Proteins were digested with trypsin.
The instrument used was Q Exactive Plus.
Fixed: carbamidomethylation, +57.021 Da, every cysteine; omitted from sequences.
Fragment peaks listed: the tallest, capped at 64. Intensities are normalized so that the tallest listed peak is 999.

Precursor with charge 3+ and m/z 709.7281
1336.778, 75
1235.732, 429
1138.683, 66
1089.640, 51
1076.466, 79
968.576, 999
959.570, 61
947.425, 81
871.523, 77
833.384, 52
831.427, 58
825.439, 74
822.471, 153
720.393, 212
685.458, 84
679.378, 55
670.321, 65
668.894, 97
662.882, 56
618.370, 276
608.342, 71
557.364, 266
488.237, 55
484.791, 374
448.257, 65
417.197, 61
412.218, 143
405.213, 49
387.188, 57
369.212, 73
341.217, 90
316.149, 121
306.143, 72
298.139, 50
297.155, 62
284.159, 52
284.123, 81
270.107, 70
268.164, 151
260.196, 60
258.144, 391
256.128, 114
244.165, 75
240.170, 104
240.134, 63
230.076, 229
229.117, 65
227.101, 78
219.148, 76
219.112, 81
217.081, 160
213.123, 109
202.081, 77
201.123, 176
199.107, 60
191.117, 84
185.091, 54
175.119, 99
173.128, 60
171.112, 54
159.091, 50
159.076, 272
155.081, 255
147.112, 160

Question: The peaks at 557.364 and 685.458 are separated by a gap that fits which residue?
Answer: The residue mass of lysine (K) is 128.095, which matches the gap of 128.094.

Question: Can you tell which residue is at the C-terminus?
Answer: That is lysine (K).

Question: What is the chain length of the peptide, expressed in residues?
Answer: 21 residues.

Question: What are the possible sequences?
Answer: TGVFASEVTPGIPGEKPVTIK
Confidence: 99%

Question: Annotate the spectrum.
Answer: 968.576 [y9+], 1235.732 [y12+], 258.144 [b3+], 484.791 [y9++], 618.370 [y12++], 159.076 [b2+], 557.364 [y5+], 155.081 [PG internal], 201.123 [VT internal], 147.112 [y1+], 217.081 [SE internal], 268.164 [PGI internal], 412.218 [PGEK internal], 316.149 [SEV internal], 256.128 [TPG internal], 668.894 [y13++], 685.458 [y6+], 191.117 [FA-CO internal], 219.112 [FA internal], 284.123 [PGE internal], 871.523 [y8+], 1336.778 [y13+], 369.212 [TPGI internal], 306.143 [FAS internal], 608.342 [PGEKPV internal], 1138.683 [y11+], 229.117 [EV internal], 240.134 [b3-H2O+], 417.197 [SEVT internal], 173.128 [VT-CO internal], 199.107 [TP internal], 260.196 [y2+], 387.188 [ASEV internal], 171.112 [GI internal], 298.139 [SEV-H2O internal], 405.213 [b4+]

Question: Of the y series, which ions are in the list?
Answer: y1, y2, y5, y6, y8, y9, y11, y12 and y13.

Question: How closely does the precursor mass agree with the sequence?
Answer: A theoretical m/z of 709.7281 puts the error at +0.1 ppm.